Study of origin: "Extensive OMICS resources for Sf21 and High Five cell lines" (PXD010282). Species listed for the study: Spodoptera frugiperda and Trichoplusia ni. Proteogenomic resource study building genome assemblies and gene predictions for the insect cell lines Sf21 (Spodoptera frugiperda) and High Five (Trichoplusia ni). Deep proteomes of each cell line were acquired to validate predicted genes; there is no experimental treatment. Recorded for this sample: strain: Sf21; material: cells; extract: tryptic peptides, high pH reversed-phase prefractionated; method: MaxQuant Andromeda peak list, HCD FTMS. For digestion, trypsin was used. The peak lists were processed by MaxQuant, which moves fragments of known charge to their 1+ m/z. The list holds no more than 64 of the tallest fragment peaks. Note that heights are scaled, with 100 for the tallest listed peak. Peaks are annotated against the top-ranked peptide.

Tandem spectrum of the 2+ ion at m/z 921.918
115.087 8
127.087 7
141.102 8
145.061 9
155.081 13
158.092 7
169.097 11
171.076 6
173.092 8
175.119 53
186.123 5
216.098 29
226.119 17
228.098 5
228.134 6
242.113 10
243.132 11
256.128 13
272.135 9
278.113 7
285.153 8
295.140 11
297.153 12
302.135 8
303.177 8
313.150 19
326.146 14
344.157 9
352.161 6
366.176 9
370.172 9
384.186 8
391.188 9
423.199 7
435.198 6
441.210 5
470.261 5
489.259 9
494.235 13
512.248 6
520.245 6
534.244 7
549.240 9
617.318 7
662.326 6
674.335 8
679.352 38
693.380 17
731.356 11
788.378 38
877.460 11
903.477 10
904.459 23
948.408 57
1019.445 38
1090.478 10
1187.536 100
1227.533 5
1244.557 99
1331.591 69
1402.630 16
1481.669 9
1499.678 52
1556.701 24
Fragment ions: y1 = 175.119, y2 = 303.177, y3 = 489.259, y5 = 617.318, y6 = 674.335, y7 = 731.356, y8 = 788.378, y9 = 948.408, y10 = 1019.445, y11 = 1090.478, y12 = 1187.536, y13 = 1244.557, y14 = 1331.591, y15 = 1402.630, y16 = 1499.678, y17 = 1556.701, b2 = 145.061, b3 = 216.098, b5 = 344.157, b6 = 441.210, b7 = 512.248, y1-NH3 = 158.092, y13-NH3 = 1227.533, y16-H2O = 1481.669, b5-H2O = 326.146, b6-H2O = 423.199, b7-H2O = 494.235, int GP-CO = 127.087, int PA-CO = 141.102, int GP = 155.081, int PA = 169.097, int AGP = 226.119, int SGP = 242.113, int PAS = 256.128, int GPAS = 313.150
What it could be:
#1 SGAAGPASGPAAC(+57.02)GGGGAWQR (prob. 0.99)
Chemical formula: C75H115N27O26S | Bonds covered: 18 of 20 | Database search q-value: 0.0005 | Observed mass: 1841.821 Da | Order not shown by the fragments: S1-G2, G17-A18